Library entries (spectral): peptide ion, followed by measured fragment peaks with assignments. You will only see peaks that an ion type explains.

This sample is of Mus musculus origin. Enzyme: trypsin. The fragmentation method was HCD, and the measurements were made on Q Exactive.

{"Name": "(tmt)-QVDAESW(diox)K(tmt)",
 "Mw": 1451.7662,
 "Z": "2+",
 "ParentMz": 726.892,
 "peak_list": [[230.17, 100, "intact tag"], [330.23, 27, "a1"], [358.23, 53, "b1"], [376.28, 17, "y1"], [429.30, 7, "a2"], [457.30, 17, "b2"], [555.30, 4, "b3-NH3"], [572.33, 56, "b3"], [577.32, 23, "y2-NH3"], [594.35, 6, "y2"], [643.36, 9, "b4"], [681.38, 16, "y3"], [718.38, 4, "parent-NH3²⁺"], [744.41, 4, "a5"], [772.40, 13, "b5"], [792.41, 3, "y4-H2O"], [810.42, 7, "y4"], [859.44, 5, "b6"], [881.46, 26, "y5"], [996.49, 10, "y6"], [1095.55, 9, "y7"]]}
Certainty: 90%